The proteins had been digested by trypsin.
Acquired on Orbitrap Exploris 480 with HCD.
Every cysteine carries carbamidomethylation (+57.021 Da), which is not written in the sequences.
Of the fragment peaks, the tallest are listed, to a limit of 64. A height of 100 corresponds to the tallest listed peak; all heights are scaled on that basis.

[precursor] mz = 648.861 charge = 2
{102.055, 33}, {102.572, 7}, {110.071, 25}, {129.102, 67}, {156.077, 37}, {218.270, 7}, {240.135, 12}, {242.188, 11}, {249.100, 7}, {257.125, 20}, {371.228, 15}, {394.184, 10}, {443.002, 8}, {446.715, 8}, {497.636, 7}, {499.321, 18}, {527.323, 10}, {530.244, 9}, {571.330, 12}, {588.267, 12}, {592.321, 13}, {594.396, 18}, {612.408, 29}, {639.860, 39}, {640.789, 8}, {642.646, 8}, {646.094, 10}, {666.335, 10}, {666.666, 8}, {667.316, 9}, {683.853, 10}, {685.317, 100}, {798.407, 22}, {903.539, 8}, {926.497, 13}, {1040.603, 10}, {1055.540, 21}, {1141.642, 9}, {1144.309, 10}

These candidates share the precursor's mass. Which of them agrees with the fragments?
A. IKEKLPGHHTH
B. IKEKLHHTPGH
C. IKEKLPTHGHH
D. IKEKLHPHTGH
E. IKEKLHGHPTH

Choice A (IKEKLPGHHTH). b and y ion matches: 17 for A, 12 for B, 13 for C, 12 for D and 14 for E.

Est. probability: 99%
What each peak is: 156.077 y1+ | 257.125 y2+ | 394.184 y3+ | 588.267 y5+ | 685.317 y6+ | 798.407 y7+ | 926.497 y8+ | 1055.540 y9+ | 592.321 y10++ | 242.188 b2+ | 371.228 b3+ | 499.321 b4+ | 612.408 b5+ | 903.539 b8+ | 1040.603 b9+ | 1141.642 b10+ | 571.330 b10++ | 594.396 b5-H2O+ | 639.860 prec-H2O++ | 530.244 internal PGHHT | 102.055 imm(E) | 110.071 imm(H)